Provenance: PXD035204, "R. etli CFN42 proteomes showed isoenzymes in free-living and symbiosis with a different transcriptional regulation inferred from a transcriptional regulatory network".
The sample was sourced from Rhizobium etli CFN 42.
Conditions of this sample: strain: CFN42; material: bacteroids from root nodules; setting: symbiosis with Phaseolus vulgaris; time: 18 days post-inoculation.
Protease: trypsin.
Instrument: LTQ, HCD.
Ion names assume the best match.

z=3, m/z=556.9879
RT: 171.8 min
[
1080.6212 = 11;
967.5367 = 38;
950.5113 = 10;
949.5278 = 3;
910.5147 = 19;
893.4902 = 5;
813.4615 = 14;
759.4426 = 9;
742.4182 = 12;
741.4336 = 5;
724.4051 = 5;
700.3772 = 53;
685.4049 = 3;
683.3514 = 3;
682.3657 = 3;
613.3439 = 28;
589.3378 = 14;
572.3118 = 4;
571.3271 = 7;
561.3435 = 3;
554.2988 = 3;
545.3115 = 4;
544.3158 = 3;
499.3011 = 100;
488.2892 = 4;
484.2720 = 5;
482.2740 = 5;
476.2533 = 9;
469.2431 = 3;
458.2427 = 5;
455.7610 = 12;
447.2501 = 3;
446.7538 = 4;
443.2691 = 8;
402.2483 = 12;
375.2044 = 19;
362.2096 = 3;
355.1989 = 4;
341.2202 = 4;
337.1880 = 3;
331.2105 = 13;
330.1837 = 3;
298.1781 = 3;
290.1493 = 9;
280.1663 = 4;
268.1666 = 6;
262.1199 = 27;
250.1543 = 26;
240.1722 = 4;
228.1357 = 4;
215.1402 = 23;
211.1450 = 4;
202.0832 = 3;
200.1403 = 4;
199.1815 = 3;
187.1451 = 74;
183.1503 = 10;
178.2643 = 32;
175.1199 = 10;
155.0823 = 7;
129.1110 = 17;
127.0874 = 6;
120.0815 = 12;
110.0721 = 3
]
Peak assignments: 175.1199 -> y1 +R; 331.2105 -> y3 +GV; 402.2483 -> y4 +A; 499.3011 -> y5 +P; 250.1543 -> y5^2; 613.3439 -> y6 +N; 700.3772 -> y7 +S; 813.4615 -> y8 +L; 910.5147 -> y9 +P; 455.7610 -> y9^2; 967.5367 -> y10 +G; 484.2720 -> y10^2; 1080.6212 -> y11 +L; 215.1402 -> b2 +TI; 362.2096 -> b3 +F; 476.2533 -> b4 +N; 589.3378 -> b5 +L; 759.4426 -> b7 +LG; 482.2740 -> y5-NH3; 682.3657 -> y7-H2O; 683.3514 -> y7-NH3; 893.4902 -> y9-NH3; 446.7538 -> y9-H2O^2; 447.2501 -> y9-NH3^2; 949.5278 -> y10-H2O; 950.5113 -> y10-NH3; 458.2427 -> b4-H2O; 571.3271 -> b5-H2O; 572.3118 -> b5-NH3; 741.4336 -> b7-H2O; 742.4182 -> b7-NH3; 187.1451 -> a2; 561.3435 -> a5; 127.0874 -> int(GP-CO); 155.0823 -> int(GP); 183.1503 -> int(PL-CO); 200.1403 -> int(NL-CO); 202.0832 -> int(SN); 211.1450 -> int(PL); 228.1357 -> int(NL); 262.1199 -> int(FN); 268.1666 -> int(LGP); 280.1663 -> int(PLS-H2O); 298.1781 -> int(PLS); 341.2202 -> int(NLL); 355.1989 -> int(GPLS); 375.2044 -> int(IFN); 488.2892 -> int(IFNL); 120.0815 -> imm. F
Shortlist:
#1 TIFNLLGPLSNPAGVR, 0.99
PTMs: none
Theoretical neutral mass: 1667.9359 Da
Precursor mass error: +3.6 ppm
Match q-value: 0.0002
Protein match: Anthranilate phosphoribosyltransferase (trpD, Q2K880)
Residues: 174-189
Species: Rhizobium etli
Precursor neutral mass: 1667.942 Da